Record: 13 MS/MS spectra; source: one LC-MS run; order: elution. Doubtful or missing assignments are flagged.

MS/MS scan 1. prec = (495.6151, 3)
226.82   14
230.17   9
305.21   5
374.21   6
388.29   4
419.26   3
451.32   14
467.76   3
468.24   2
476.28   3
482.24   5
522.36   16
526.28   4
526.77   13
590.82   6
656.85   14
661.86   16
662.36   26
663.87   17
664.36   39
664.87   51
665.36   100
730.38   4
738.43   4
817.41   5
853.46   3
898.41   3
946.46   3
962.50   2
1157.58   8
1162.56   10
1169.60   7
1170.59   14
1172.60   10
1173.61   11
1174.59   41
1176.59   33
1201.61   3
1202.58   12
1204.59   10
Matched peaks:
intact tag 305.21
b4++ 374.21
b1 419.26
y1 451.32
b2 476.28
b6++ 482.24
y2 522.36
b4-NH3 730.38
y4 738.43
b5-NH3 817.41
y5 853.46
b6-NH3 946.46
Call: [TMTpro]-NGRDSEAK[TMTpro]
Confidence: strong, 90%
Monoisotopic mass: 1483.8240 Da | Mass error: -0.4 ppm | Bonds covered: 6 of 7 | Order taken from the database: S5-E6

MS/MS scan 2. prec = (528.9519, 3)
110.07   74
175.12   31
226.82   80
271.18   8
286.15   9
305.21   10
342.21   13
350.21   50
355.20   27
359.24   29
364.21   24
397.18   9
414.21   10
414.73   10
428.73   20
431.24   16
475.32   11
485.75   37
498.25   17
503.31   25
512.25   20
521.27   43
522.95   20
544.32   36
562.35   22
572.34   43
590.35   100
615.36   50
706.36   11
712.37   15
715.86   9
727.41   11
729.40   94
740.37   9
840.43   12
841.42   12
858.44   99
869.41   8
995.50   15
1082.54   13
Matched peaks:
imm. H 110.07
y1 175.12
y2-NH3 286.15
intact tag 305.21
b4-H2O++ 355.20
b4++ 364.21
y3-NH3 414.21
b5++ 428.73
y3 431.24
a2 475.32
b6++ 485.75
y8++ 498.25
b2 503.31
b7++ 521.27
prec-H2O+++ 522.95
y4 544.32
a3 562.35
b3-H2O 572.34
b3 590.35
y5 615.36
y6-NH3 712.37
b4 727.41
y6 729.40
y7-H2O 840.43
y7-NH3 841.42
y7 858.44
y8 995.50
y9 1082.54
Call: [TMTpro]-PTSHENALQQR
Confidence: very strong, 99%
Monoisotopic mass: 1583.8341 Da | Mass error: -0.1 ppm | Bonds covered: 8 of 10 | Order taken from the database: P1-T2

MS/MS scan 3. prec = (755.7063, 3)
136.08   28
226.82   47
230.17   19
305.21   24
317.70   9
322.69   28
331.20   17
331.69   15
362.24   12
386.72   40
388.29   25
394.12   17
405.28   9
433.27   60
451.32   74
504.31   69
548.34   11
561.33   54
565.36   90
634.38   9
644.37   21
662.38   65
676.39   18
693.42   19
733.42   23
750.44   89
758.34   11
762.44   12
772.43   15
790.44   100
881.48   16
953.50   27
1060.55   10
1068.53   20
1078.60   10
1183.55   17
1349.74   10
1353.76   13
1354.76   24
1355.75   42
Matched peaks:
imm. Y 136.08
intact tag 305.21
b1 362.24
internal YDD 394.12
a2 405.28
b2 433.27
y1 451.32
b3 504.31
y2-NH3 548.34
b4 561.33
y2 565.36
a5 634.38
b5-H2O 644.37
b5 662.38
y3-NH3 676.39
y3 693.42
y4-NH3 733.42
y4 750.44
a6 762.44
b6-H2O 772.43
b6 790.44
y5 881.48
b7 953.50
b8 1068.53
b9 1183.55
Call: [TMTpro]-GAAGTQYDDSNMGQNK[TMTpro]
Confidence: very strong, 99%
Monoisotopic mass: 2264.0989 Da | Mass error: -0.8 ppm | Bonds covered: 14 of 15 | Order taken from the database: S10-N11

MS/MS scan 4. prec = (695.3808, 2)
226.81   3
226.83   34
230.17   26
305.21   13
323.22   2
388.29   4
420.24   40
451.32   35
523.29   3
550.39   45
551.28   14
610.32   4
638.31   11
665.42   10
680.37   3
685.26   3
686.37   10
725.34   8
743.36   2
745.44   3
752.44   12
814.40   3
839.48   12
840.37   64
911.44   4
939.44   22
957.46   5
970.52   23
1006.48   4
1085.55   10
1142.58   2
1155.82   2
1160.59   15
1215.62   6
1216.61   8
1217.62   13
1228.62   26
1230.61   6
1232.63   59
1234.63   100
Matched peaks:
intact tag 305.21
b1 420.24
y1 451.32
a2 523.29
y2 550.39
b2 551.28
a3 610.32
b3 638.31
y3 665.42
prec-H2O++ 686.37
b4 725.34
y4 752.44
y5 839.48
b5 840.37
a6 911.44
b6 939.44
y6 970.52
Call: [TMTpro]-DMSSDVK[TMTpro]
Confidence: very strong, 99%
Monoisotopic mass: 1388.7467 Da | Mass error: +0.3 ppm | Bonds covered: 6 of 6 | Order taken from the database: none

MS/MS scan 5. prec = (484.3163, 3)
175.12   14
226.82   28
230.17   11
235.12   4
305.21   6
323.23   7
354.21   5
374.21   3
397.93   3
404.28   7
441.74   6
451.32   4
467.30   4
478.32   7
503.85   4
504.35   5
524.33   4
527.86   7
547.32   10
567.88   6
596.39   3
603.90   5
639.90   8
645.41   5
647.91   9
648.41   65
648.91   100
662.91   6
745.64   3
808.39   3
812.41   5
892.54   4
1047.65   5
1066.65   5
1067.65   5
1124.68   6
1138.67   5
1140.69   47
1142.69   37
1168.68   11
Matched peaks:
y1 175.12
intact tag 305.21
y4 374.21
b1 404.28
b4++ 503.85
b4++ M+1 504.35
y8++ 524.33
b6++ 567.88
y8 1047.65
Call: [TMTpro]-VLGK[TMTpro]AGAAR
Confidence: strong, 90%
Monoisotopic mass: 1449.9277 Da | Mass error: -0.4 ppm | Bonds covered: 5 of 8 | Order taken from the database: L2-K4

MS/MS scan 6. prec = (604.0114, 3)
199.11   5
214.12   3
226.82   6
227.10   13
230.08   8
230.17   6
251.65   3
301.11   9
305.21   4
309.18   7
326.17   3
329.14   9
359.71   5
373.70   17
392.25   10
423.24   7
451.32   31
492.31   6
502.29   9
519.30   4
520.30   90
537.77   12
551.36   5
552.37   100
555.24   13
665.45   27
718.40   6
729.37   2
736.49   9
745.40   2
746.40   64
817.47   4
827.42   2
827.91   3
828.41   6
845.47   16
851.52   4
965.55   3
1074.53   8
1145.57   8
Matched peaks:
internal PE-CO 199.11
internal VN 214.12
internal PE 227.10
internal ND 230.08
internal NDA 301.11
intact tag 305.21
internal PEV 326.17
internal VND 329.14
b1 392.25
y1 451.32
a2 492.31
b2-H2O 502.29
b2 520.30
y2 552.37
internal PEVND 555.24
y3 665.45
a4 718.40
b4-NH3 729.37
y4 736.49
b4 746.40
a5 817.47
b5 845.47
y5 851.52
y6 965.55
b7 1074.53
b8 1145.57
Call: [TMTpro]-SQPEVNDAITK[TMTpro]
Confidence: very strong, 99%
Monoisotopic mass: 1809.0129 Da | Mass error: -0.3 ppm | Bonds covered: 9 of 10 | Order taken from the database: P3-E4

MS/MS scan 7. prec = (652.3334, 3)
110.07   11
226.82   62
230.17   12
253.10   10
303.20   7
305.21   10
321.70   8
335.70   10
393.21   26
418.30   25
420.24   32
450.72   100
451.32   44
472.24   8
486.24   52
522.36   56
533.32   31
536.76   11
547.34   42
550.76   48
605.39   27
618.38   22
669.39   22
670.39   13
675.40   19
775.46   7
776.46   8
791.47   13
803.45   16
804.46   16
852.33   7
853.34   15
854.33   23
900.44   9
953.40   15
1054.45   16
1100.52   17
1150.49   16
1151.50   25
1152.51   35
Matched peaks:
imm. H 110.07
intact tag 305.21
b3++ 335.70
b4++ 393.21
b1 420.24
b5++ 450.72
y1 451.32
b6++ 486.24
y2 522.36
b2 533.32
b7++ 550.76
y3-CH4SO 605.39
y3 669.39
b3 670.39
y4-CH4SO 791.47
b5 900.44
b7 1100.52
Call: [TMTpro]-DLHDDAEWM[Oxidation]AK[TMTpro]
Confidence: very strong, 99%
Monoisotopic mass: 1953.9752 Da | Mass error: +1.6 ppm | Bonds covered: 10 of 10 | Order taken from the database: none

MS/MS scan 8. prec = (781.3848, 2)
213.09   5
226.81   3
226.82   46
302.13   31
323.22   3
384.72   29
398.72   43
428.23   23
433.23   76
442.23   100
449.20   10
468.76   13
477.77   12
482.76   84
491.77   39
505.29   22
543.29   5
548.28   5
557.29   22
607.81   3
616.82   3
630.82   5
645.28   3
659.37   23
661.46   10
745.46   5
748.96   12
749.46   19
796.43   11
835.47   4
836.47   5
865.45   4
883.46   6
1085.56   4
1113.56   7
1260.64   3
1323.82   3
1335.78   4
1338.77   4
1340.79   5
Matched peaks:
internal PD 213.09
y3 302.13
b6-H2O++ 433.23
b6++ 442.23
y4 449.20
b7-H2O++ 482.76
b7++ 491.77
b2 505.29
b8-H2O++ 548.28
b8++ 557.29
b9++ 630.82
b4 659.37
b5 796.43
b6-H2O 865.45
b6 883.46
b8 1113.56
b9 1260.64
Call: [TMTpro]-EAPGHSVMFPDA
Confidence: very strong, 99%
Monoisotopic mass: 1560.7567 Da | Mass error: -1.1 ppm | Bonds covered: 7 of 11 | Order taken from the database: E1-A2, P3-G4, P10-A12

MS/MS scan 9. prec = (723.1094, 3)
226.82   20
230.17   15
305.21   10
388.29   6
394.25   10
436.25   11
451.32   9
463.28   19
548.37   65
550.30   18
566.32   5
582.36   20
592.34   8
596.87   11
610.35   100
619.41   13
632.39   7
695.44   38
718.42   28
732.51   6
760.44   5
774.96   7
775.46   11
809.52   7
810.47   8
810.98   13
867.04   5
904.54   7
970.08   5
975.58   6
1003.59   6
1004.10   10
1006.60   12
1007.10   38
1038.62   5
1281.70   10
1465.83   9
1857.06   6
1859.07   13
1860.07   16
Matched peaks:
intact tag 305.21
b1 436.25
y1 451.32
y2 548.37
b2 550.30
b5++ 596.87
y3 619.41
b6++ 632.39
y8-H2O++ 695.44
b8++ 718.42
b4 760.44
b9++ 774.96
b9++ M+1 775.46
y10++ 809.52
b10++ 810.47
b10++ M+1 810.98
y6 904.54
y7 975.58
Call: [TMTpro]-MNPLK[TMTpro]AGDIAPK[TMTpro]
Confidence: very strong, 99%
Monoisotopic mass: 2166.3016 Da | Mass error: +2.2 ppm | Bonds covered: 9 of 11 | Order taken from the database: P3-L4, G7-D8

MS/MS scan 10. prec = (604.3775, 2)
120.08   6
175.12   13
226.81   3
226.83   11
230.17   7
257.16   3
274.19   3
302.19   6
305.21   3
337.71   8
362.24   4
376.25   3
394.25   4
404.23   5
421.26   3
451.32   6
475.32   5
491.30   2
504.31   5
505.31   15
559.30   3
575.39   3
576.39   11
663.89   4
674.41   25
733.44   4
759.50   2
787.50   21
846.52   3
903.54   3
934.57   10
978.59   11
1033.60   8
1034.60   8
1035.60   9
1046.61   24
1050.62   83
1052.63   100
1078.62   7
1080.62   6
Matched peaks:
imm. F 120.08
y1 175.12
y2-NH3 257.16
y2 274.19
intact tag 305.21
b1 362.24
y3-NH3 404.23
y3 421.26
b2 475.32
a3 575.39
b4 674.41
y6 733.44
a5 759.50
b5 787.50
y7 846.52
b6 934.57
Call: [TMTpro]-GIQALFVR
Confidence: very strong, 99%
Monoisotopic mass: 1206.7409 Da | Mass error: -0.4 ppm | Bonds covered: 6 of 7 | Order taken from the database: Q3-A4

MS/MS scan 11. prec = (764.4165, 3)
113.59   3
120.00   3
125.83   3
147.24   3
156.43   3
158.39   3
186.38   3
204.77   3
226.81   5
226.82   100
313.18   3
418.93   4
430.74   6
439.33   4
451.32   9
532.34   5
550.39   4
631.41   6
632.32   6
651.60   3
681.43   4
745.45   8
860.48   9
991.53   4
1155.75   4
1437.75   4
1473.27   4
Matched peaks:
y1 451.32
b2 532.34
y2 550.39
b3 631.41
y3 681.43
b4 745.45
b5 860.48
b6 991.53
Call: [TMTpro]-NLVNDMSNAVTFMVK[TMTpro]
Confidence: very strong, 99%
Monoisotopic mass: 2290.2311 Da | Mass error: -1.5 ppm | Bonds covered: 8 of 14 | Order taken from the database: N1-L2, S7-F12

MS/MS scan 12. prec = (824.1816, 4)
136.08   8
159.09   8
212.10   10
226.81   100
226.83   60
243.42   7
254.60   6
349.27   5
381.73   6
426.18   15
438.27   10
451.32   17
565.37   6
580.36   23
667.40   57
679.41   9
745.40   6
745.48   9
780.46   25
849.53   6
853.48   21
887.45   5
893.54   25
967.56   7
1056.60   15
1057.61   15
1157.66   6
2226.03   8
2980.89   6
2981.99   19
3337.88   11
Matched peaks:
imm. Y 136.08
imm. W 159.09
internal PN 212.10
y1 451.32
b2 565.37
y2 580.36
y3 667.40
b3 679.41
b4 780.46
y4 853.48
b5 893.54
b6 1056.60
b6 M+1 1057.61
b7 1157.66
Call: [TMTpro]-FLNTLYTM[Oxidation]GPSPEPNMTILWSEK[TMTpro]
Confidence: weak, 45%
Runners-up: [TMTpro]-FLNTLYTMGPSPEPNM[Oxidation]TILWSEK[TMTpro] (weak, 45%)
Too few site-determining ions to place the modification firmly.

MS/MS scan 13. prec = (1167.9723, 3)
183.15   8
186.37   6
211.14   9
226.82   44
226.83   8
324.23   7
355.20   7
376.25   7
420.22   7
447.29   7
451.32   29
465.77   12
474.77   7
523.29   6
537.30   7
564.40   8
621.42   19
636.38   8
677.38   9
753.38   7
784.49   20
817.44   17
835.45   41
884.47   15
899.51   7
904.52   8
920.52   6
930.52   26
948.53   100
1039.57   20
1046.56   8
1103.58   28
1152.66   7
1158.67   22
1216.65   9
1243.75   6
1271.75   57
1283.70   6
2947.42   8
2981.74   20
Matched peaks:
internal IP-CO 183.15
internal IP 211.14
internal IPL 324.23
internal PGIS 355.20
b1 376.25
b2 447.29
y1 451.32
y2 564.40
y3 621.42
b4 677.38
y4 784.49
b6-H2O 817.44
b6 835.45
y5 899.51
b7-H2O 930.52
b7 948.53
y7-CH4SO 1039.57
y6 1046.56
y7 1103.58
y8-CH4SO 1152.66
b9 1158.67
y8 1216.65
a10 1243.75
b10 1271.75
y9-CH4SO 1283.70
Call: [TMTpro]-AATEGTIPLIPGISTVSELMLGM[Oxidation]DYGLK[TMTpro]
Confidence: very strong, 99%
Monoisotopic mass: 3500.9007 Da | Mass error: -1.6 ppm | Bonds covered: 15 of 27 | Order taken from the database: T3-E4, G5-T6, P8-L9, P11-M20

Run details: The protease used was trypsin. Spectra from Orbitrap Fusion Lumos.